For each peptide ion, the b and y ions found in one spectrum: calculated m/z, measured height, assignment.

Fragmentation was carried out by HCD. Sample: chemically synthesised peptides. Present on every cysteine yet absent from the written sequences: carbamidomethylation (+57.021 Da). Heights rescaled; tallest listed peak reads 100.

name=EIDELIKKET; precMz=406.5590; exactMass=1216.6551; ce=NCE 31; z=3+
mz=120.066 int=27 y1;
mz=243.134 int=7 b2;
mz=249.108 int=2 y2;
mz=253.153 int=3 y4(2+);
mz=309.695 int=10 y5(2+);
mz=358.161 int=44 b3;
mz=366.237 int=37 y6(2+);
mz=377.203 int=46 y3;
mz=430.758 int=16 y7(2+);
mz=488.271 int=100 y8(2+);
mz=505.298 int=69 y4;
mz=618.382 int=47 y5;
mz=731.466 int=26 y6;
mz=975.536 int=4 y8
//

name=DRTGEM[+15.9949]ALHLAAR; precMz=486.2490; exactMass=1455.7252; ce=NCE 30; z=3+
mz=175.119 int=22 y1;
mz=246.156 int=7 y2;
mz=272.135 int=4 b2;
mz=284.172 int=74 y5(2+);
mz=317.193 int=41 y3;
mz=340.714 int=11 y6(2+);
mz=353.645 int=30 b6(2+);
mz=389.163 int=15 b7(2+);
mz=430.277 int=96 y4;
mz=449.750 int=7 y8(2+);
mz=514.235 int=26 b9(2+);
mz=559.247 int=22 b5;
mz=567.336 int=100 y5;
mz=570.777 int=7 b10(2+);
mz=593.306 int=7 y11(2+);
mz=606.296 int=7 b11(2+);
mz=680.420 int=11 y6;
mz=706.282 int=15 b6;
mz=751.457 int=7 y7;
mz=777.320 int=37 b7;
mz=890.404 int=22 b8
//

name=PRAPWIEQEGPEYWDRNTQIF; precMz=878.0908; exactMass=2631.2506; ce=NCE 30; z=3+
mz=166.086 int=56 y1;
mz=254.161 int=22 b2;
mz=279.170 int=55 y2;
mz=304.669 int=9 b5(2+);
mz=325.198 int=15 b3;
mz=361.211 int=7 b6(2+);
mz=407.229 int=3 y3;
mz=422.251 int=3 b4;
mz=425.732 int=21 b7(2+);
mz=489.761 int=25 b8(2+);
mz=540.267 int=8 y8(2+);
mz=554.283 int=26 b9(2+);
mz=582.793 int=25 b10(2+);
mz=608.330 int=51 b5;
mz=631.320 int=5 b11(2+);
mz=695.841 int=22 b12(2+);
mz=721.414 int=64 b6;
mz=734.846 int=7 y11(2+);
mz=777.373 int=12 b13(2+);
mz=778.421 int=15 y6;
mz=850.457 int=55 b7;
mz=870.412 int=3 b14(2+);
mz=893.448 int=21 y7;
mz=927.926 int=3 b15(2+);
mz=978.516 int=22 b8;
mz=1005.977 int=6 b16(2+);
mz=1062.998 int=11 b17(2+);
mz=1079.527 int=38 y8;
mz=1106.011 int=5 y17(2+);
mz=1107.558 int=42 b9;
mz=1113.522 int=18 b18(2+);
mz=1154.537 int=3 y18(2+);
mz=1164.580 int=64 b10;
mz=1177.551 int=100 b19(2+);
mz=1234.093 int=11 b20(2+);
mz=1242.590 int=17 y9;
mz=1371.633 int=4 y10;
mz=1390.675 int=8 b12;
mz=1468.686 int=12 y11;
mz=1525.707 int=12 y12;
mz=1553.738 int=2 b13;
mz=1654.750 int=3 y13;
mz=1854.845 int=2 b15
//